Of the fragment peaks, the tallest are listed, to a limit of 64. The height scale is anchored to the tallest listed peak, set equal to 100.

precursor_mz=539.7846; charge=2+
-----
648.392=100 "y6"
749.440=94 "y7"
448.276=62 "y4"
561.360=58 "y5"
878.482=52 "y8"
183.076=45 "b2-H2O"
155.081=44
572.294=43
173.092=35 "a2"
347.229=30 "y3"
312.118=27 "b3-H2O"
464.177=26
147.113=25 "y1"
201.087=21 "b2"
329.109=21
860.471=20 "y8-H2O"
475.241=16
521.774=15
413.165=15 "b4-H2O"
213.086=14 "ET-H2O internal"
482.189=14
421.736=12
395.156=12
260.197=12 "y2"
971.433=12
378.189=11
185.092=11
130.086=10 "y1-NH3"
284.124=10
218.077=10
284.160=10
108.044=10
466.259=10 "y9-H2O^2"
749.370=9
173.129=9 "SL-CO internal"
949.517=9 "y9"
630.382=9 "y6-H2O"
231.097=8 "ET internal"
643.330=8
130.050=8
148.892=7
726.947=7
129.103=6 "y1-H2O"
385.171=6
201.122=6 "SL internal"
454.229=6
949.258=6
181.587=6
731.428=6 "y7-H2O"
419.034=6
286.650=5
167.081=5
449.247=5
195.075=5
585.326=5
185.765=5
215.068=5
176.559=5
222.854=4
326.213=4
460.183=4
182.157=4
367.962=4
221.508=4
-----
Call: EAETSLTSIK
Conf.: confident
Modified residues: none; Chemical formula: C45H79N11O19; Monoisotopic mass: 1077.5554 Da; Precursor error: -0.7 ppm; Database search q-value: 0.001; Measured neutral mass: 1077.555 Da; Order taken from the database: none

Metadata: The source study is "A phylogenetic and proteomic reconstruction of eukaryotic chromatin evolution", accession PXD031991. Recorded for this sample: organism: Acanthamoeba castellanii; extract: acid-extracted histones. Protease: trypsin. Instrument used: Orbitrap Fusion Lumos. Fragmentation used: HCD.